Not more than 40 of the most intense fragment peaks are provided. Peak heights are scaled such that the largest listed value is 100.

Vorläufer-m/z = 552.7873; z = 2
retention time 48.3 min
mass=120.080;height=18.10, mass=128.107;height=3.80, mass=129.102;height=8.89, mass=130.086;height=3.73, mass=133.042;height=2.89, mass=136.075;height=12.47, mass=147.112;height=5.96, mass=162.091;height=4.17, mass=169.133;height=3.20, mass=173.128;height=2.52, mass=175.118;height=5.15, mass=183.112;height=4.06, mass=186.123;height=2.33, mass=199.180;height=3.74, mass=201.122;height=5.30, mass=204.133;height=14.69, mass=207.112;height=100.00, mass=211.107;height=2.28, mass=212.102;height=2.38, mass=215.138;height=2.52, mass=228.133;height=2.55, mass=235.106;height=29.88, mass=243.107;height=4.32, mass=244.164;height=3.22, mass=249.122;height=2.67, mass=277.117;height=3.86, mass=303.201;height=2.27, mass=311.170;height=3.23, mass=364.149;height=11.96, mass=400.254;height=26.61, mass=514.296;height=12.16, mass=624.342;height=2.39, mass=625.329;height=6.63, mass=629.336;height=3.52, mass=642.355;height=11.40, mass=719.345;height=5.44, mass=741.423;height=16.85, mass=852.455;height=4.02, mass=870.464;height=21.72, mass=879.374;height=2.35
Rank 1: SFEVQNPVGK
Conf.: secure, 99%
Monoisotopic mass: 1103.5611 Da
Error: -1.0 ppm
Intensity explained: 82%
From protein: Titin (Ttn, A2ASS6)
Location: 8545-8554
Organism: Mus musculus
Neutral mass: 1103.560 Da
Specificity: one end was not made by the enzyme
Stretches of unproven order: S1-F2
Peak annotations:
147.112: y(1)
204.133: y(2)
303.201: y(3)
400.254: y(4)
514.296: y(5)
642.355: y(6)
741.423: y(7)
870.464: y(8)
235.106: b(2)
364.149: b(3)
129.102: y(1)-H2O
130.086: y(1)-NH3
186.123: y(2)-H2O
625.329: y(6)-NH3
852.455: y(8)-H2O
207.112: a(2)
212.102: internal NP
228.133: internal VQ
243.107: internal QN
249.122: internal FE-CO
277.117: internal FE
311.170: internal NPV
120.080: imm(F)

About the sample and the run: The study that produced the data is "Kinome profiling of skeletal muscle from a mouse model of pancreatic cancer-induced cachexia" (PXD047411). Taxon: Mus musculus. Sample details: strain: C57BL/6J; material: quadriceps muscle; extract: multiplexed kinase inhibitor bead enrichment. The peptides result from digestion with trypsin. For these measurements the instrument was Q Exactive HF and fragmentation was done by HCD.